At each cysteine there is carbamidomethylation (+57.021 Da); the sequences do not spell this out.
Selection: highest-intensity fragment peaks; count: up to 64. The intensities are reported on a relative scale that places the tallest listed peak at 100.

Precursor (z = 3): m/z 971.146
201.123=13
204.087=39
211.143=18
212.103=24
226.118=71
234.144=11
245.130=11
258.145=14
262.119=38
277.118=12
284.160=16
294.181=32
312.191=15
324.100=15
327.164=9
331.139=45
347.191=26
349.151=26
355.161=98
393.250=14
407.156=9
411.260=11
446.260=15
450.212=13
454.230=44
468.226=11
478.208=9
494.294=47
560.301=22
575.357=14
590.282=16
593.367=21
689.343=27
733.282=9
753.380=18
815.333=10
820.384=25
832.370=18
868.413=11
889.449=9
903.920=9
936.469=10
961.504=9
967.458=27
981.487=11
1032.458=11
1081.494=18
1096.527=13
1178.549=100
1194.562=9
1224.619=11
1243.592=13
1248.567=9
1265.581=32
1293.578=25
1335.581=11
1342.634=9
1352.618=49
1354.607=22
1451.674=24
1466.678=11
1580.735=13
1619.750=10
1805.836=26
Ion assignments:
201.123	int. TV
211.143	int. PI
212.103	int. PN
226.118	int. PQ
245.130	int. FP
258.145	y2-H2O
262.119	b2
294.181	int. PIT-H2O
312.191	int. PIT
331.139	b3-H2O
347.191	y3
349.151	b3
355.161	int. PQE
411.260	int. PITV
446.260	y4
454.230	int. VPQE
478.208	b4-H2O
560.301	y5
689.343	y6
820.384	y7
889.449	b8-NH3
967.458	y8
1081.494	y9
1178.549	y10
1248.567	y11-NH3
1265.581	y11
1335.581	y12-NH3
1352.618	y12
1451.674	y13
1580.735	y14
1805.836	y16
Top hit: FNSFPITVTVPQEVSSPNFMENVAEK (prob. 99%)
Mods: none; Formula: C131H199N31O42S; Share of listed intensity explained: 65%; Backbone bonds with an ion: 15 of 25; Neutral mass: 2910.416 Da; Peptide ends: one end was not made by the enzyme; Order not fixed by the main ion series: F1-N2, F4-V10, P11-Q12, A24-K26

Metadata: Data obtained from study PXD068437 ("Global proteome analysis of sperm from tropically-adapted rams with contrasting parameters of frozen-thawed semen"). The sample was obtained from Ovis aries. Label-free shotgun proteomics of sperm from tropically adapted hair rams classified as high or low semen freezability based on the loss of post-thaw motility. Each ram contributed two pooled sperm samples, from odd- and even-numbered collection days, each run in technical duplicate. The aim was to find proteins linked to sperm cryotolerance. Experimental condition: strain: hair sheep. The digestion used trypsin. Spectrometer: Q Exactive Plus.